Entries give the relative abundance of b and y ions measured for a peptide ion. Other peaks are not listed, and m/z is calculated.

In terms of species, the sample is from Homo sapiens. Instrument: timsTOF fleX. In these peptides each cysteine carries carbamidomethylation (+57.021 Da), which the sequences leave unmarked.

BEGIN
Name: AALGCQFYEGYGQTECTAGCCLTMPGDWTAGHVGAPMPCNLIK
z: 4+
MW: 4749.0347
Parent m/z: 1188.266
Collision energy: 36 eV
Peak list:
911.408, 724 "b8";
1010.990, 1000 "y19^2";
1040.451, 517 "b9";
1076.510, 379 "y20^2";
1100.559, 535 "y10";
1127.034, 431 "y21^2"
END

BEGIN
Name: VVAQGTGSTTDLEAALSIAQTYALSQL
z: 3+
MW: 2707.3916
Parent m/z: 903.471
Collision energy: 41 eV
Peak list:
923.483, 643 "y8";
994.520, 1000 "y9";
1017.485, 666 "b11";
1194.636, 857 "y11"
END

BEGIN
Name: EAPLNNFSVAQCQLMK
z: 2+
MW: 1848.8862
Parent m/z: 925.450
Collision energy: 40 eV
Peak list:
639.310, 200 "b6";
786.378, 382 "b7";
807.385, 582 "y6";
873.410, 709 "b8";
878.422, 1000 "y7";
972.479, 909 "b9";
977.491, 273 "y8";
1043.516, 545 "b10";
1064.523, 836 "y9"
END

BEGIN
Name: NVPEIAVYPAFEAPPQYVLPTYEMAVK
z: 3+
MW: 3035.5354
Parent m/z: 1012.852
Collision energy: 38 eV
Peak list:
841.412, 143 "y7";
886.467, 1000 "b8";
938.465, 758 "y8";
992.000, 583 "y17^2";
1051.549, 571 "y9";
1076.045, 297 "y19^2"
END

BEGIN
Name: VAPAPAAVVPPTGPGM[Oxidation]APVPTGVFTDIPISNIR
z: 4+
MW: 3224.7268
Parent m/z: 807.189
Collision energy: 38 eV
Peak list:
873.519, 839 "b10";
927.526, 677 "y8";
970.572, 597 "b11";
1028.573, 387 "y9";
1049.554, 774 "y20^2";
1071.620, 1000 "b12";
1128.588, 242 "y22^2";
1128.641, 661 "b13";
1175.642, 177 "y10"
END

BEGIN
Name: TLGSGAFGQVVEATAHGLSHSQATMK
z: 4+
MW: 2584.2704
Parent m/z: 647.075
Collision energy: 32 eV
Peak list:
802.388, 771 "y7";
819.400, 626 "b9";
834.412, 554 "y16^2";
883.946, 855 "y17^2";
918.468, 506 "b10";
947.976, 470 "y18^2";
976.486, 603 "y19^2";
1017.536, 289 "b11";
1050.021, 1000 "y20^2";
1059.525, 687 "y10";
1085.539, 554 "y21^2"
END

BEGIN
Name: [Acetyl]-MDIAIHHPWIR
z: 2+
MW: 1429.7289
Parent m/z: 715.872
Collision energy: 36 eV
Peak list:
402.169, 320 "b3";
708.394, 711 "y5";
723.349, 234 "b6";
845.453, 1000 "y6";
860.408, 250 "b7";
957.461, 234 "b8";
958.537, 547 "y7";
1029.574, 984 "y8";
1143.540, 195 "b9";
1257.685, 289 "y10"
END

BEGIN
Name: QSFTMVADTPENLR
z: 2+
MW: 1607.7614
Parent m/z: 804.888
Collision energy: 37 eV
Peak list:
595.254, 559 "b5";
628.341, 402 "y5";
765.360, 745 "b7";
844.416, 245 "y7";
880.387, 245 "b8";
915.453, 461 "y8";
981.435, 196 "b9";
1014.521, 1000 "y9";
1145.562, 245 "y10";
1246.610, 402 "y11"
END

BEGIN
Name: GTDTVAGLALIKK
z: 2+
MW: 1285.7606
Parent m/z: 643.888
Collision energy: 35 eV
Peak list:
899.483, 189 "b10";
912.624, 1000 "y9";
1012.567, 208 "b11";
1013.672, 623 "y10";
1128.699, 830 "y11"
END

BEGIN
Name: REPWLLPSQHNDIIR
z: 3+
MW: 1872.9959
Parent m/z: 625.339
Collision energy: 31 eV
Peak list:
767.416, 1000 "y6";
793.907, 388 "b13^2";
795.451, 418 "b6";
850.449, 255 "b14^2";
895.474, 286 "y7";
979.536, 439 "b8";
982.506, 623 "y8";
1079.559, 755 "y9";
1107.595, 643 "b9"
END

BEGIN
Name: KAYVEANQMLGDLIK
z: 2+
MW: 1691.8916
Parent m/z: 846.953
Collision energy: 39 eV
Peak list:
789.454, 560 "y7";
904.452, 262 "b8";
917.512, 167 "y8";
1031.555, 143 "y9";
1035.493, 488 "b9";
1102.593, 1000 "y10"
END

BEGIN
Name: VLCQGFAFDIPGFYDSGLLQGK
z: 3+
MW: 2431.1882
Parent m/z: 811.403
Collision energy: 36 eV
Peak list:
641.327, 86 "y12^2";
776.376, 198 "b7";
817.441, 233 "y8";
923.444, 535 "b8";
980.505, 1000 "y9";
1038.471, 896 "b9";
1127.573, 466 "y10";
1151.555, 526 "b10"
END

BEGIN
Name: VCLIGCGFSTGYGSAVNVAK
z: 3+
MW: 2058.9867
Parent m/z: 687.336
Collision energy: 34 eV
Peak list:
703.327, 106 "b6";
900.951, 212 "y18^2";
907.416, 163 "b8";
908.484, 269 "y9";
965.505, 1000 "y10";
994.448, 48 "b9";
1066.553, 591 "y11";
1152.518, 154 "b11";
1153.585, 163 "y12"
END